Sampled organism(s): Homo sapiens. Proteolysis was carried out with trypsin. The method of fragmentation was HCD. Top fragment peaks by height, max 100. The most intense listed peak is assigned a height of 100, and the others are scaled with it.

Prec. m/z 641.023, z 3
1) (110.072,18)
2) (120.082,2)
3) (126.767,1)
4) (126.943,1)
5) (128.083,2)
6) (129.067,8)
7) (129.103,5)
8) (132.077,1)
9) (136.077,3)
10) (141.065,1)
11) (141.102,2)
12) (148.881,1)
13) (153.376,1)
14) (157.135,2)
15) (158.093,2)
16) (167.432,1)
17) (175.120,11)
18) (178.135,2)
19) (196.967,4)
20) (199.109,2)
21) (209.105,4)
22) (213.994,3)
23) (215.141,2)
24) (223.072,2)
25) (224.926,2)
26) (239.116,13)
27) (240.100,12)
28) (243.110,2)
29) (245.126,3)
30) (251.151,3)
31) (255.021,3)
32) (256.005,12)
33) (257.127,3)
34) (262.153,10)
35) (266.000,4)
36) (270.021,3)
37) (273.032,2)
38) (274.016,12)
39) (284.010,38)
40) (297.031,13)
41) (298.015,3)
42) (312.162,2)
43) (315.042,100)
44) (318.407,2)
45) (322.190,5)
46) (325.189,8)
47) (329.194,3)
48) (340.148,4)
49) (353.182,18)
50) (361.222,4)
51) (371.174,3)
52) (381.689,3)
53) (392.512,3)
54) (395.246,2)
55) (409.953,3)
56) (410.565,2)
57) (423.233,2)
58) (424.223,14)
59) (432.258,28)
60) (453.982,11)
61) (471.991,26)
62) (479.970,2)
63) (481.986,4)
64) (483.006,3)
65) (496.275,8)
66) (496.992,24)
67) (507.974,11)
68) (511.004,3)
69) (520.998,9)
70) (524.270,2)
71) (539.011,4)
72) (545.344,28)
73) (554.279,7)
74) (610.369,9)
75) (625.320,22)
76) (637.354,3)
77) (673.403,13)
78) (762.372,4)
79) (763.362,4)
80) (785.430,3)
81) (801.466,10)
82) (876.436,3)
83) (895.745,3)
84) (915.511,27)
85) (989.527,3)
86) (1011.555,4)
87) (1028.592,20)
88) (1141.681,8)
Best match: QQIAMAHLINQQIAVSR
Est. probability: 0.99
Modified residues: none; Calculated mass: 1920.0363 Da; Backbone bonds with an ion: 11 of 16; Source protein: DNA-binding protein SATB2 (SATB2, Q9UPW6); Residues: 309-325; Organism: Homo sapiens; Precursor neutral mass: 1920.047 Da; Order taken from the database: I3-H7
Peak annotations: 110.072 [imm H]; 158.093 [y1-NH3]; 175.120 [y1]; 209.105 [int AH]; 239.116 [b2-H2O]; 240.100 [b2-NH3]; 243.110 [int NQ]; 245.126 [y2-NH3]; 251.151 [int HL]; 257.127 [b2]; 262.153 [y2]; 322.190 [int AHL]; 340.148 [int MAH]; 353.182 [b3-NH3]; 361.222 [y3]; 381.689 [b7-H2O++]; 423.233 [b4-H2O]; 424.223 [b4-NH3]; 432.258 [y4]; 545.344 [y5]; 554.279 [b5-H2O]; 625.320 [b6-H2O]; 673.403 [y6]; 762.372 [b7-H2O]; 763.362 [b7-NH3]; 801.466 [y7]; 876.436 [b8-NH3]; 915.511 [y8]; 989.527 [b9-NH3]; 1011.555 [y9-NH3]; 1028.592 [y9]; 1141.681 [y10]